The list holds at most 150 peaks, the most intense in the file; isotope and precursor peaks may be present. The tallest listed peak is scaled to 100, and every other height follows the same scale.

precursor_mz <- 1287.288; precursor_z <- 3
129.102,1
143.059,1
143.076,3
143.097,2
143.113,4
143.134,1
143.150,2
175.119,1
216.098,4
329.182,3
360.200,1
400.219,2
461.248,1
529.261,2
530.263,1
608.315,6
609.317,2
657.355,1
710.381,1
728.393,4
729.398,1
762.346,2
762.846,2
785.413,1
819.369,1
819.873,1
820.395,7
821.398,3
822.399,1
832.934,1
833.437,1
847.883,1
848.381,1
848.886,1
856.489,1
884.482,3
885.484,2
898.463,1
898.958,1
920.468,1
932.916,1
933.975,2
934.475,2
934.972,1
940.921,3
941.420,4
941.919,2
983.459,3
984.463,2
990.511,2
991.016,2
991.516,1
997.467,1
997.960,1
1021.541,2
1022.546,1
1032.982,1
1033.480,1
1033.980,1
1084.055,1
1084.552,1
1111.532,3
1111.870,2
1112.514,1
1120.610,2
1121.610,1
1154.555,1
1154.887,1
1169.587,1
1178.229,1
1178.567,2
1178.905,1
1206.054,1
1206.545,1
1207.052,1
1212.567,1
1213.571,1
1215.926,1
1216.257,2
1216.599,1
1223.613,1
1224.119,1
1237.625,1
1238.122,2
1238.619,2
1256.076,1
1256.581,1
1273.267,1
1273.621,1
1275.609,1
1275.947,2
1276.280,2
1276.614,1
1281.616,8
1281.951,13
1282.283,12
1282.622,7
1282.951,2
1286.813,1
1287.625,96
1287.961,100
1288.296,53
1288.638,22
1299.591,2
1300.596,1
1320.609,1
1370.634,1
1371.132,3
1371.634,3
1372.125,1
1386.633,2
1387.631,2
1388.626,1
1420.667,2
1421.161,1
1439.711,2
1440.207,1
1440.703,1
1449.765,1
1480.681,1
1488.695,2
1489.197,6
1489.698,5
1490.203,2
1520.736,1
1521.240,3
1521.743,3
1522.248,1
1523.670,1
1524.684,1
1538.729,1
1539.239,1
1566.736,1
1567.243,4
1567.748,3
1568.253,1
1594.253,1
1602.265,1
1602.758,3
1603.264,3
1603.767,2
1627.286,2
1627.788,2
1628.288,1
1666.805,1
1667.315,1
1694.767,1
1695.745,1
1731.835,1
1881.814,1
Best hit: SQLAEKAGVHVTEVTNMAIWGNHSSTQYPDFTNAR 99%
Calculated mass: 3858.8384 Da
Share of listed intensity explained: 32%
Bonds covered: 28 of 34
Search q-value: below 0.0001
Protein match: Malate dehydrogenase (mdh, B2UKY5)
Residues: 165-199
Observed mass: 3858.842 Da
Stretches of unproven order: S1-Q2, T12-V14, T15-N16, P29-D30, N33-A34
Interpreted peaks: 1281.951 parent-NH3+++ M+1 | 1282.283 parent-NH3+++ M+2 | 1281.616 parent-NH3+++ | 820.395 y7 | 1282.622 parent-NH3+++ M+3 | 608.315 y5 | 941.420 y16++ M+1 | 728.393 b7 | 216.098 b2 | 884.482 b9 | 329.182 b3 | 1111.532 y9 | 821.398 y7 M+1 | 983.459 y8 | 940.921 y16++ | 1371.132 y24++ M+1 | 1371.634 y24++ M+2 | 934.475 b18++ M+1 | 529.261 b5 | 1386.633 y12 | 1238.122 b23++ M+1 | 1387.631 y12 M+1 | 933.975 b18++ | 400.219 b4 | 1120.610 b11 | 991.016 b19++ M+1 | 609.317 y5 M+1 | 1238.619 b23++ M+2 | 1299.591 y11 | 1021.541 b10 | 984.463 y8 M+1 | 941.919 y16++ M+2 | 990.511 b19++ | 762.846 y13++ M+1 | 1488.695 y26++ | 885.484 b9 M+1 | 762.346 y13++ | 934.972 b18++ M+2 | 848.381 y15++ M+1 | 1121.610 b11 M+1 | 847.883 y15++ | 1370.634 y24++ | 729.398 b7 M+1 | 1033.480 y18++ M+1 | 1694.767 y15 | 785.413 b8 | 1206.545 y21++ M+1 | 997.960 y17++ M+1 | 1300.596 y11 M+1 | 175.119 y1 | 1237.625 b23++ | 991.516 b19++ M+2 | 1566.736 y28++ | 898.958 b17++ M+1 | 1212.567 y10 | 1022.546 b10 M+1 | 710.381 b7-H2O | 1207.052 y21++ M+2 | 461.248 y4 | 898.463 b17++ | 657.355 b6 | 1372.125 y24++ M+3 | 1520.736 b28++ | 832.934 b16++ | 997.467 y17++ | 1032.982 y18++ | 819.873 y14++ M+1 | 1523.670 y13 | 1524.684 y13 M+1 | 1213.571 y10 M+1 | 833.437 b16++ M+1 | 360.200 y3 | 848.886 y15++ M+2 | 1602.265 y29++ | 1449.765 b14 | 530.263 b5 M+1 | 1033.980 y18++ M+2 | 819.369 y14++ | 1388.626 y12 M+2 | 1206.054 y21++ | 856.489 a9 | 822.399 y7 M+2

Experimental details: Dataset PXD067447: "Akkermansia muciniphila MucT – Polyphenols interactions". Sample organism: Akkermansia muciniphila ATCC BAA-835. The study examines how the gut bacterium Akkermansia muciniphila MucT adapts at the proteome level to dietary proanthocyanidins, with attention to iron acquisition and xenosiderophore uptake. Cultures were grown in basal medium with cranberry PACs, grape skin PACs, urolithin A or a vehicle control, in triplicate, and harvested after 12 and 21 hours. The sample: strain: MucT (ATCC BAA-835); material: cells; medium: basal medium; treatment: vehicle control; time: 12 h. Proteolysis was carried out with trypsin. Instrument: Orbitrap Exploris 480 (fragmentation by HCD).